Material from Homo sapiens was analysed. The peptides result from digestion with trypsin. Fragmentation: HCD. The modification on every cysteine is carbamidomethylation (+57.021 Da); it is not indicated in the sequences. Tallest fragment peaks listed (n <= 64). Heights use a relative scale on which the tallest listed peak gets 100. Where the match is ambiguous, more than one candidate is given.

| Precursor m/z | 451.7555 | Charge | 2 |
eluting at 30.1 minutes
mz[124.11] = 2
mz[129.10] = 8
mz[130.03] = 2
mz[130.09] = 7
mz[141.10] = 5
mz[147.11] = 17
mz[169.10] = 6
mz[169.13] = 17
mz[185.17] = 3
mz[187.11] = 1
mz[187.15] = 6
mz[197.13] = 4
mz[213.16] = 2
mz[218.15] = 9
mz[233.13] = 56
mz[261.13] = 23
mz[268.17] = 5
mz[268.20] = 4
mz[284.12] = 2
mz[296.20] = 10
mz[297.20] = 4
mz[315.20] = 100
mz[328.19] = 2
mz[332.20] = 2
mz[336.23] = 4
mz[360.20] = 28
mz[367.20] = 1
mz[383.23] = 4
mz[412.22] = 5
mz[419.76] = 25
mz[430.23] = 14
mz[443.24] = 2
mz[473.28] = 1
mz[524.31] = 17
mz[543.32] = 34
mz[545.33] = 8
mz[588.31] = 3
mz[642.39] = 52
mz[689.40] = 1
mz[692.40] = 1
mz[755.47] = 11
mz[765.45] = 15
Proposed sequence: M[+15.9949]LVIDPAK [near certain]
Modifications: oxidation on M1
Precursor error: +2.4 ppm
Bond coverage: 7 of 7
Ions assigned: 129.10 y1-H2O, 130.09 y1-NH3, 141.10 internal-PA-CO, 147.11 y1, 169.10 internal-PA, 185.17 internal-LV-CO, 197.13 b2-CH4SO, 213.16 internal-LV, 218.15 y2, 233.13 a2, 261.13 b2, 284.12 internal-DPA, 296.20 b3-CH4SO, 297.20 y3-H2O, 315.20 y3, 328.19 internal-VID, 332.20 a3, 360.20 b3, 412.22 y4-H2O, 419.76 precursor-CH4SO^2, 430.23 y4, 443.24 precursor-NH3^2, 473.28 b4, 524.31 b5-CH4SO, 543.32 y5, 588.31 b5, 642.39 y6, 692.40 b7-CH4SO, 755.47 y7